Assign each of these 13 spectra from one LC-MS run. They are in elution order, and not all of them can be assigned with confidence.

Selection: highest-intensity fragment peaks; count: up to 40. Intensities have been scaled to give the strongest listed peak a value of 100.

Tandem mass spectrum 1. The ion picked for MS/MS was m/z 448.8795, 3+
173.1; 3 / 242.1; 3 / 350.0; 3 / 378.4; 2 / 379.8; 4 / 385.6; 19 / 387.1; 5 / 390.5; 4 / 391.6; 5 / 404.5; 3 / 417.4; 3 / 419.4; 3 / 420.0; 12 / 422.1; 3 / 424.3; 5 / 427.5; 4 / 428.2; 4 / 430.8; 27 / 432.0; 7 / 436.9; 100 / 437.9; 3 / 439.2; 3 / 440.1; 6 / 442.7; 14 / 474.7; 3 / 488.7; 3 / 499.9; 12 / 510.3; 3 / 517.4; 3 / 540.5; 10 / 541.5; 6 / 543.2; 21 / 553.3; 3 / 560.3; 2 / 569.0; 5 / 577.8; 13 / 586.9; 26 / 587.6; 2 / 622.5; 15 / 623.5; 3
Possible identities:
- DGSSC[Carbamidomethyl]GHVAVVEK	confident, 99%
Molecular formula: C54H89N17O21S
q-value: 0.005
Measured neutral mass: 1343.617 Da
Stretches of unproven order: D1-G2, G6-K13
Fragment matches:
- y11++, 586.9
- y10++, 543.2
- y11-H2O++, 577.8
- y9++, 499.9
- y8++, 420.0
- b2, 173.1
- b3-H2O, 242.1

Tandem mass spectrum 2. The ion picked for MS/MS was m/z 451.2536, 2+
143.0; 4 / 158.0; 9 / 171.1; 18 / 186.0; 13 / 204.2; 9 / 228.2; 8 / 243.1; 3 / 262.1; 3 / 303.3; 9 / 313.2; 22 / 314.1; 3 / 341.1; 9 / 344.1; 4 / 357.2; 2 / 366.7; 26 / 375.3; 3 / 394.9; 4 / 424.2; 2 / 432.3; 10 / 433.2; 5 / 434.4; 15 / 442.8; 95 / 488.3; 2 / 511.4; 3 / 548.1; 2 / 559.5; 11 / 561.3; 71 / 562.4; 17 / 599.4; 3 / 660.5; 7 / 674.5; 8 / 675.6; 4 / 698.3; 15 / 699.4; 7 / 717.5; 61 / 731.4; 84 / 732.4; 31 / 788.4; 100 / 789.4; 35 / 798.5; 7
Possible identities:
- IGGIEEVGK	confident, 99%
Molecular formula: C39H68N10O14
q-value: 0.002
Measured neutral mass: 900.493 Da
Stretches of unproven order: G8-K9
Fragment matches:
- y8, 788.4
- y7, 731.4
- y5, 561.3
- y8 M+1, 789.4
- y7 M+1, 732.4
- a4, 313.2
- b2, 171.1
- y5 M+1, 562.4
- b7, 698.3
- y4, 432.3
- y3, 303.3
- y2, 204.2
- b4, 341.1
- b3, 228.2
- y6, 674.5
- b7 M+1, 699.4
- y6 M+1, 675.6
- y8++, 394.9
- b6, 599.4

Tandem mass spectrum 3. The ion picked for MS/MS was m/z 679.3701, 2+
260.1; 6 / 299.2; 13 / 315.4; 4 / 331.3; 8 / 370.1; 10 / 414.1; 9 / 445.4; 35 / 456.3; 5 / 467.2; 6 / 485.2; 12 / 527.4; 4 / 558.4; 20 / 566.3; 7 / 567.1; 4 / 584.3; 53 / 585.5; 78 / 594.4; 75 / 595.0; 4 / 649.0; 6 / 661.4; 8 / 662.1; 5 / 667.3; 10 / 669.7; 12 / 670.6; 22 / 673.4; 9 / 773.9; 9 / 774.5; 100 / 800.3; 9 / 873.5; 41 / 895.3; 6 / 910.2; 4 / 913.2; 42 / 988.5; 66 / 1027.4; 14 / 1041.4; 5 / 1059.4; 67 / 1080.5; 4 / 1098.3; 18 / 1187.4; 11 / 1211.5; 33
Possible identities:
- AVQADVTDINALK	confident, 99%
Molecular formula: C58H100N16O21
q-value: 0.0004
From protein: Ktr system potassium uptake protein A (ktrA, A0A1F2PH29)
Measured neutral mass: 1356.726 Da
Stretches of unproven order: A1-V2
Fragment matches:
- y7, 774.5
- y11-H2O++, 585.5
- y11++, 594.4
- y10, 1059.4
- y9, 988.5
- b6, 584.3
- b9, 913.2
- y8, 873.5
- y4, 445.4
- b12, 1211.5
- parent-H2O++, 670.6
- y5, 558.4
- b11, 1098.3
- b10, 1027.4
- b3, 299.2
- b5, 485.2
- y11, 1187.4
- b7-H2O, 667.3
- b4, 370.1
- y6, 673.4
- b8, 800.3
- y3, 331.3
- b6-H2O, 566.3
- y2, 260.1
- b5-H2O, 467.2
- b9-H2O, 895.3
- y10-H2O, 1041.4
- b11-H2O, 1080.5

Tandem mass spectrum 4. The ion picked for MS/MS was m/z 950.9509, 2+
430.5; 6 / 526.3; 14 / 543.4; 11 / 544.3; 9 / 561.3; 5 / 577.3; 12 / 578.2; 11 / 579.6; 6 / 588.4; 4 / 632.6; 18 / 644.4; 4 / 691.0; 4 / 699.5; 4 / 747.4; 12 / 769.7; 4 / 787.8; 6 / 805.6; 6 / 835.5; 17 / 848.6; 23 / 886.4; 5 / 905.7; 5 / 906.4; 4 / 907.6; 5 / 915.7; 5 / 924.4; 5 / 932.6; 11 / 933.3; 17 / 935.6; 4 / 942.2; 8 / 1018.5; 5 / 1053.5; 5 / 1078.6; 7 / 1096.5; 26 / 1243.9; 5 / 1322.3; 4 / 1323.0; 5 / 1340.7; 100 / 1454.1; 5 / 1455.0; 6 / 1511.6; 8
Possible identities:
- AC[Carbamidomethyl]GTGNPFFTTDTTAALR	confident, 99%
Molecular formula: C81H125N23O28S
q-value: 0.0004
From protein: Uridylate kinase (pyrH, A0A5D0WSN3)
Measured neutral mass: 1899.887 Da
Stretches of unproven order: G3-G5, F9-T10, A15-R18
Fragment matches:
- y12, 1340.7
- y10, 1096.5
- y8, 848.6
- y6, 632.6
- y16++, 835.5
- y7, 747.4
- y9-NH3, 932.6
- b6-H2O, 543.4
- parent-H2O++, 942.2
- y10-H2O, 1078.6
- y4, 430.5
- b8, 805.6
- y13, 1455.0
- b6, 561.3
- y17++, 915.7
- y11, 1243.9
- b10, 1053.5
- b9-NH3, 935.6

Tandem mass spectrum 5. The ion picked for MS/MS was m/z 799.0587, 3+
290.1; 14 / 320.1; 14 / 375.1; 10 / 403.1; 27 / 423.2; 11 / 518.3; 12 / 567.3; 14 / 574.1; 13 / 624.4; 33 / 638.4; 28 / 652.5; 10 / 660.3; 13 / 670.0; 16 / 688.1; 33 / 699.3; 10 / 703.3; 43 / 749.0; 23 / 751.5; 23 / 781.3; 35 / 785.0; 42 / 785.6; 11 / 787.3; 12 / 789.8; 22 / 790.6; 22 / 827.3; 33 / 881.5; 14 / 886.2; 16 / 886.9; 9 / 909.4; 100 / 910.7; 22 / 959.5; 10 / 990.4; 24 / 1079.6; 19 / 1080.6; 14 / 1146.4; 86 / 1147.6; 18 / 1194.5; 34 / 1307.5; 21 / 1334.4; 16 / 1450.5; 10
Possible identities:
- VGC[Carbamidomethyl]FGLTEPGAGTDASGVRTEALK picked at isotope +2	possible, 55%
- AGGNGNEILYPQISVSGLGNYDR picked at isotope +1	unlikely, 15%
Different peptides fit this precursor.
Measured neutral mass: 2394.154 Da (M+2 peak)
Fragment matches, taking the likeliest candidate:
- y11 or b12, 1146.4
- y14++, 688.1
- y12++ or b13++, 624.4
- a10, 990.4
- b17++, 789.8
- b12++ or y11++, 574.1
- y6-H2O, 699.3

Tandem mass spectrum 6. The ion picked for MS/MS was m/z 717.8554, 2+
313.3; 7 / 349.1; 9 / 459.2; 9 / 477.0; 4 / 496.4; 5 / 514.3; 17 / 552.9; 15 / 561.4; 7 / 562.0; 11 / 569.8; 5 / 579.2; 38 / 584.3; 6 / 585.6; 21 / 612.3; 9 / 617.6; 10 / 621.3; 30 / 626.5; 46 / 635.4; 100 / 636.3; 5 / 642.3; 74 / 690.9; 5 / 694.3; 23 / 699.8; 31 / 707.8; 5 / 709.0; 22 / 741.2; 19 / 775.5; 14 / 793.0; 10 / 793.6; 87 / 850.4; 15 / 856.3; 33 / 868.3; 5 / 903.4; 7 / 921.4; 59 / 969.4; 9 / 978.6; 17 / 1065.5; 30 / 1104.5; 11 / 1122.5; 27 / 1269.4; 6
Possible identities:
- NHTLLDVGAGSGFF	confident, 99%
Molecular formula: C65H95N17O20
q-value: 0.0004
Measured neutral mass: 1433.696 Da
Stretches of unproven order: N1-L4
Fragment matches:
- b13++, 635.4
- b7, 793.6
- y7, 642.3
- b9, 921.4
- b5, 579.2
- y9, 856.3
- b11, 1065.5
- b12, 1122.5
- b6, 694.3
- parent-H2O++, 709.0
- y8, 741.2
- y5, 514.3
- b10, 978.6
- b8, 850.4
- b7-H2O, 775.5
- b12-H2O, 1104.5
- b12++ or b5-NH3, 562.0
- y10, 969.4
- y2, 313.3
- b9-H2O, 903.4
- b5-H2O, 561.4
- b13, 1269.4

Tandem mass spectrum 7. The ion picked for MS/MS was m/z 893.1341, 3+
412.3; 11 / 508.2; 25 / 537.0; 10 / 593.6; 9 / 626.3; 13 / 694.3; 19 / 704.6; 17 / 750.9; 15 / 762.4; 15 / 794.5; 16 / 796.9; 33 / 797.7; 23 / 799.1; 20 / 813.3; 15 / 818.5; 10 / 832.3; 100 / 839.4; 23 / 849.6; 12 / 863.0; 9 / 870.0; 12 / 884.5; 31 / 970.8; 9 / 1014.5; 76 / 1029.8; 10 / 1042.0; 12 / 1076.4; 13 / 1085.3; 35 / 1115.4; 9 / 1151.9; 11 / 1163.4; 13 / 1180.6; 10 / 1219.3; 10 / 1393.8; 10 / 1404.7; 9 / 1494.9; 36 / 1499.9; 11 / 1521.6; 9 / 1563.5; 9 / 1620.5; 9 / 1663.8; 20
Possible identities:
- SAIAGVYDETC[Carbamidomethyl]QIIAAPGITSIADLK	possible, 60%
Measured neutral mass: 2676.380 Da
Fragment matches:
- b16++, 832.3
- y10, 1014.5
- y11, 1085.3
- b15++, 796.9
- b16, 1663.8
- b13++, 704.6
- y13-H2O++, 626.3
- b23++, 1151.9
- b14, 1521.6

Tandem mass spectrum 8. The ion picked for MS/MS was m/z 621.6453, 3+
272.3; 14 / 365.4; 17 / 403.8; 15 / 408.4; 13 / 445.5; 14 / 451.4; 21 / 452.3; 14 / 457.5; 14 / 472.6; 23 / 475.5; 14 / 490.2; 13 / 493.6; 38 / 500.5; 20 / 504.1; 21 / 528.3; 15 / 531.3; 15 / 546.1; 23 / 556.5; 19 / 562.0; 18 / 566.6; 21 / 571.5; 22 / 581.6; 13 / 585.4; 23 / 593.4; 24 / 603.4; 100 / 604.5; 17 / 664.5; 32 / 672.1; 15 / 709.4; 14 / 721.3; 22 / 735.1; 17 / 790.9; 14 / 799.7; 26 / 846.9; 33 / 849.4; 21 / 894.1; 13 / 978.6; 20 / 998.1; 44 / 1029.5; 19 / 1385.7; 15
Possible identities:
- GITNAADASEVIGEGLQAF	likely, 75%
Measured neutral mass: 1861.914 Da
Fragment matches:
- y6, 664.5
- y7, 721.3
- b18++, 849.4
- b11, 1029.5
- y3, 365.4
- b15, 1385.7
- b6, 528.3
- b3, 272.3

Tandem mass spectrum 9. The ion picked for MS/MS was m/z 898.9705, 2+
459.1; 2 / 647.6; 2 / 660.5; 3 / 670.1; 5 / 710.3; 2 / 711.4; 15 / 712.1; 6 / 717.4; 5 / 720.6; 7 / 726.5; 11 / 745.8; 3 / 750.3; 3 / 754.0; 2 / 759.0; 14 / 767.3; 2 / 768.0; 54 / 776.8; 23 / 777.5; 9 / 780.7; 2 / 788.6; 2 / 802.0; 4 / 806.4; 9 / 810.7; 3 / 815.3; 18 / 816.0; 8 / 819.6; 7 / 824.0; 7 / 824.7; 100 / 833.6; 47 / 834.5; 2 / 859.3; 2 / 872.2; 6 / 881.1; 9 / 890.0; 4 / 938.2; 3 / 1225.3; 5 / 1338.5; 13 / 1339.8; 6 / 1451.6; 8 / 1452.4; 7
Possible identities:
- ASSGHPGGSLSSAEILTLL	likely, 65%
Measured neutral mass: 1795.926 Da
Fragment matches:
- b18-H2O++, 824.7
- b18++, 833.6
- b17++ or y16++, 776.8
- b15, 1338.5
- b16++, 726.5
- b16, 1451.6
- b16 M+1, 1452.4
- y14-H2O, 1339.8
- b14, 1225.3
- parent-H2O++, 890.0
- b11, 938.2
- y4, 459.1
- y8, 859.3

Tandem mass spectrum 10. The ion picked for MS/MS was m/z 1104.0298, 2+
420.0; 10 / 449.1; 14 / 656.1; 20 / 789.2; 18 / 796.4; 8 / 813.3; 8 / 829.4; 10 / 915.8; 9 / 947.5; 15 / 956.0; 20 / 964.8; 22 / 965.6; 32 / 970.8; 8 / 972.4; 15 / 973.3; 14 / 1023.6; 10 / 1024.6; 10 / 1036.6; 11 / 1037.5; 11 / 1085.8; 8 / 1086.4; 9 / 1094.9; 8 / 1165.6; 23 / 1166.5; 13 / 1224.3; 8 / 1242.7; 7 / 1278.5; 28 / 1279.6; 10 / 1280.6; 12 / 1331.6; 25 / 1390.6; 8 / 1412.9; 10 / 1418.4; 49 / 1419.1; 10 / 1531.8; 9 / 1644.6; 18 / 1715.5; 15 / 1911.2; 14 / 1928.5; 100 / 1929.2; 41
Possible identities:
- DLQDGLFSPTENDVLANVPY	probable, 90%
Molecular formula: C98H147N23O35
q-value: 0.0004
Measured neutral mass: 2206.045 Da
Stretches of unproven order: D1-F7, P9-L15, N17-V18, P19-Y20
Fragment matches:
- b18, 1928.5
- y13, 1418.4
- y12, 1331.6
- b15, 1644.6
- b7, 789.2
- b16, 1715.5
- parent-H2O++, 1094.9

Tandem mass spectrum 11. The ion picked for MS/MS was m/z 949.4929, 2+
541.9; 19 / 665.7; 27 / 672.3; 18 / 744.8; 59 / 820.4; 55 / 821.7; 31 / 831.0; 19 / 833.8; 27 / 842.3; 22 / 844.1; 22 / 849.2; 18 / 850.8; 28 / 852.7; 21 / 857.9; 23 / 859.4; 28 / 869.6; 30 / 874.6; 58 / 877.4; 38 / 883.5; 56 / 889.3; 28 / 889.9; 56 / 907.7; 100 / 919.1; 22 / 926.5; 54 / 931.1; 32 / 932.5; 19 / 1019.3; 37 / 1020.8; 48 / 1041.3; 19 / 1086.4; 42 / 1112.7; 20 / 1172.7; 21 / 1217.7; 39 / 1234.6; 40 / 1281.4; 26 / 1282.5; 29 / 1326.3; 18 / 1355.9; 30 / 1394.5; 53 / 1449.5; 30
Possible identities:
- TAEM[Oxidation]VDTIISGFIENKI picked at isotope +1	probable, 85%
Molecular formula: C83H137N19O29S
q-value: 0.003
From protein: Nucleoid occlusion factor SlmA (slmA, A0A1F2PEZ2)
Measured neutral mass: 1896.971 Da (M+1 peak)
Stretches of unproven order: T1-D6, T7-I8, G11-F12, E14-K16
Fragment matches:
- y8, 907.7
- b16++, 883.5
- y7, 820.4
- b13, 1394.5
- y9, 1020.8
- y11, 1234.6
- b8, 877.4
- b8-H2O, 859.4
- b12, 1281.4

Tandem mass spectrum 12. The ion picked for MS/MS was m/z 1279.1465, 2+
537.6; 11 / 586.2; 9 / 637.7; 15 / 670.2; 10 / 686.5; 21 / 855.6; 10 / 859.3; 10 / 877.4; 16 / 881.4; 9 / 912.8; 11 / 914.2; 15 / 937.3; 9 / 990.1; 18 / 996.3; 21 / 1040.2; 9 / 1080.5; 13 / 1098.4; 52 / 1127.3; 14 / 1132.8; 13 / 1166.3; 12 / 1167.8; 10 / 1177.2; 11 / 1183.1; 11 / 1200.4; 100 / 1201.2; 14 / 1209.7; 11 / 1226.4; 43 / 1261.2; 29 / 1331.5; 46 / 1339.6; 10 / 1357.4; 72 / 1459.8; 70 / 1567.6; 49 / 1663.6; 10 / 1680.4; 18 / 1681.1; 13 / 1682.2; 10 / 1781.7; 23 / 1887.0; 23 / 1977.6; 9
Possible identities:
- LAGLGQNDESLQMPIITNISGEAW	probable, 90%
Molecular formula: C111H177N29O38S
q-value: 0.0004
Measured neutral mass: 2556.278 Da
Stretches of unproven order: L1-L11, P14-I15, N18-W24
Fragment matches:
- y11, 1200.4
- b13, 1357.4
- y13, 1459.8
- b11, 1098.4
- b15, 1567.6
- y12, 1331.5
- b12, 1226.4
- b17, 1781.7
- y9, 990.1
- y8, 877.4
- y11 M+1, 1201.2
- b11-H2O, 1080.5
- b16-NH3, 1663.6
- y8-H2O, 859.3
- b13-H2O, 1339.6
- b9-NH3, 881.4

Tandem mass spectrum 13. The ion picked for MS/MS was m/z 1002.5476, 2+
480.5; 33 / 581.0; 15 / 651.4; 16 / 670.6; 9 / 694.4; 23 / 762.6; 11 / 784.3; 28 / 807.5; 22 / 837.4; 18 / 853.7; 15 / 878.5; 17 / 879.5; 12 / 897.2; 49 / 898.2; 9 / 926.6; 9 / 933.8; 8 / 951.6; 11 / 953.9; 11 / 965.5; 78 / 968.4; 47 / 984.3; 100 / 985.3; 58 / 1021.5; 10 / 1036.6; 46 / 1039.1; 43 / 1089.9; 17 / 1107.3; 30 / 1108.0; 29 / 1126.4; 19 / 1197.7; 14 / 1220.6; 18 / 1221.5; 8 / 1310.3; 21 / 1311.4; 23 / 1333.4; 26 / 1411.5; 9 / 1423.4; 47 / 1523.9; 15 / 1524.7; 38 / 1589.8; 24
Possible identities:
- ADEVGAQIIAASALLTTTMK	confident, 99%
Molecular formula: C86H150N22O30S
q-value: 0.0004
From protein: Dimethylamine corrinoid protein 3 (FXB42_14340, A0A5D0WJM9)
Measured neutral mass: 2003.081 Da
Stretches of unproven order: A1-V4, G5-I8, T17-K20
Fragment matches:
- y9, 965.5
- b9, 897.2
- b10, 968.4
- y10, 1036.6
- b16, 1524.7
- y4, 480.5
- y11, 1107.3
- b8, 784.3
- y16, 1589.8
- y6, 694.4
- y7, 807.5
- b12, 1126.4
- y12, 1220.6
- y8, 878.5
- y5, 581.0
- b13, 1197.7
- b11-H2O, 1021.5
- b9 M+1, 898.2
- y12 M+1, 1221.5

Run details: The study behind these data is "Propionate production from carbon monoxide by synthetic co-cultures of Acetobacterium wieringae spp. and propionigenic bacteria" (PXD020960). Organisms in this study: Acetobacterium wieringae and Anaerotignum neopropionicum DSM 3847. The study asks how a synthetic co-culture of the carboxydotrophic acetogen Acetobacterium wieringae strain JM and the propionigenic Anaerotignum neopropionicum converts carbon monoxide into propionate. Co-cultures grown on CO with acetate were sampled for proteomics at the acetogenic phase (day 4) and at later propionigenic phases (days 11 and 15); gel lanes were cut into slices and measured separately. Cell pellets lysed in SDS buffer with sonication; 60 µg protein run shortly on SDS-PAGE, lane cut into four slices, reduced, alkylated, in-gel trypsin digested, C18 cleanup; nanoLC C18 reversed phase, LTQ-Orbitrap XL positive mode, data-dependent CID MS/MS, label-free quantitation. Sample details: strain: Acetobacterium wieringae strain JM + Anaerotignum neopropionicum DSM 3847; material: cell pellet; treatment: carbon monoxide with 20 mM acetate; medium: basal medium with 1 mM formate, 0.1 g/L yeast extract, 20 mM acetate, CO/N2/CO2 (50:30:20) headspace; time: day 15; extract: SDS lysate, in-gel trypsin digest; fraction: gel slice 3. The protein sample was treated with trypsin for digestion. Spectra were acquired by CID fragmentation. MS2 resolution: low (0.5 m/z tolerance).